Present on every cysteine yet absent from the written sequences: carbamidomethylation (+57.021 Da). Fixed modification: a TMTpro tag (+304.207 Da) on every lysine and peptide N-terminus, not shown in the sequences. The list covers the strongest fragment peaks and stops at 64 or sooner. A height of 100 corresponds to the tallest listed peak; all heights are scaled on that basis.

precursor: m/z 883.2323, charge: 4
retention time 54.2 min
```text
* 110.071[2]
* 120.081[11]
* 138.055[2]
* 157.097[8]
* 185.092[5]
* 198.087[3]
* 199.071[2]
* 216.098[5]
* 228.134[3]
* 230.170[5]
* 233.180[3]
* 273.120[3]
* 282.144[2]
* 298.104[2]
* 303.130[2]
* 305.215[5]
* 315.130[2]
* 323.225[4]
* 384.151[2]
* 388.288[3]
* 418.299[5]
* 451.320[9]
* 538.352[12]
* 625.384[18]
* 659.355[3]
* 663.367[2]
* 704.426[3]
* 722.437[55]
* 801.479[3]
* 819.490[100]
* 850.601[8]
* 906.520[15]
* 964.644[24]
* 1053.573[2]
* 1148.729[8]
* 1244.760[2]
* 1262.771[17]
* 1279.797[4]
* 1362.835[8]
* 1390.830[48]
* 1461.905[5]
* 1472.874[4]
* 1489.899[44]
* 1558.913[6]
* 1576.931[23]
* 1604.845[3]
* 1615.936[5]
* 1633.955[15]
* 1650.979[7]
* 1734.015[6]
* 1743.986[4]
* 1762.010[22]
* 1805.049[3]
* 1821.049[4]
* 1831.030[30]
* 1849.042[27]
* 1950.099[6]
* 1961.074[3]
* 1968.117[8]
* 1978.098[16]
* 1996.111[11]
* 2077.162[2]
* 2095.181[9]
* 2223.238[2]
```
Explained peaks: immonium F at 120.081; internal PS-28 at 157.097; internal PS at 185.092; internal QS-18 at 198.087; internal QS at 216.098; internal QV at 228.134; internal SGQ at 273.120; internal SPP at 282.144; internal SQS at 303.130; whole tag at 305.215; internal QAD at 315.130; b1 at 418.299; y1 at 451.320; y2 at 538.352; y3 at 625.384; y4-18 at 704.426; y4 at 722.437; y5-18 at 801.479; y5 at 819.490; b2 at 850.601; y6 at 906.520; b3 at 964.644; b5 at 1148.729; b6-18 at 1244.760; b6 at 1262.771; a7 at 1362.835; b7 at 1390.830; a8 at 1461.905; b8-17 at 1472.874; b8 at 1489.899; b9-18 at 1558.913; b9 at 1576.931; b10-18 at 1615.936; b10 at 1633.955; a11 at 1734.015; b11-18 at 1743.986; b11 at 1762.010; a12 at 1821.049; b12-18 at 1831.030; b12 at 1849.042; a13 at 1968.117; b13-18 at 1978.098; b13 at 1996.111; b14-18 at 2077.162; b14 at 2095.181; b15 at 2223.238
Best hit: LKNPSNQVSGQSFVQADSQSPPSSK (confidence 0.99)
PTMs: only the fixed ones | Error: +0.2 ppm | Intensity explained: 91% | Taxon: Rattus norvegicus | Measured neutral mass: 3528.900 Da | Stretches of unproven order: P4-S5, A16-Q19

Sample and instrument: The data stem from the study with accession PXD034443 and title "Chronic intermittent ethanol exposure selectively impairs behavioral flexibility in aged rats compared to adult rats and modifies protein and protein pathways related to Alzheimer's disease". The sample was taken from Rattus norvegicus. The sample: material: hippocampus; time: aged (70 weeks old at start); tmt mix: ethanol gavage and water gavage rats; fraction: 13. Proteins were cut into peptides with trypsin. MS instrument: Q Exactive HF.